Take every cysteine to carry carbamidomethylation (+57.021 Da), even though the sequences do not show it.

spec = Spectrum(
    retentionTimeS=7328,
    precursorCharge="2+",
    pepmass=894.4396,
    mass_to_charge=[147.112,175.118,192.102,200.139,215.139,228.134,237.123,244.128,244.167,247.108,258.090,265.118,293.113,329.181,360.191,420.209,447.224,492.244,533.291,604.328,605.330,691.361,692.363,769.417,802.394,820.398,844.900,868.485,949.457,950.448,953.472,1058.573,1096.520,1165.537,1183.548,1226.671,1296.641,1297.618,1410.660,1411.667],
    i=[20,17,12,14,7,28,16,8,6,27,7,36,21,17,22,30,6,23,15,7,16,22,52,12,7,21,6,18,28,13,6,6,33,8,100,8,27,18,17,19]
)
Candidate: YTLNISFEESALGSEK
Assignment confidence: confident, 99%
Modifications: none; Species: Bdellovibrio bacteriovorus; Observed mass: 1786.865 Da; Residues whose order the peaks leave open: Y1-T2, G13-E15
What each peak is: 147.112: y1; 200.139: internal LN-CO; 215.139: internal TL; 228.134: internal LN; 237.123: a2; 247.108: b2-H2O; 265.118: b2; 329.181: internal TLN; 360.191: b3-H2O; 420.209: y4; 492.244: b4; 533.291: y5; 604.328: y6; 605.330: b5; 691.361: y7; 692.363: b6; 802.394: y8-H2O; 820.398: y8; 949.457: y9; 950.448: b8-H2O; 1096.520: y10; 1165.537: y11-H2O; 1183.548: y11; 1296.641: y12; 1410.660: y13; 1411.667: y13 M+1

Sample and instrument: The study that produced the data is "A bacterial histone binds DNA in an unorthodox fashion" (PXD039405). Sample conditions: organism: Bdellovibrio bacteriovorus; material: cells; extract: whole cell extract; method: Q Exactive, HCD, 120 min gradient. Enzyme used for proteolysis: trypsin. Fragmentation mode: HCD.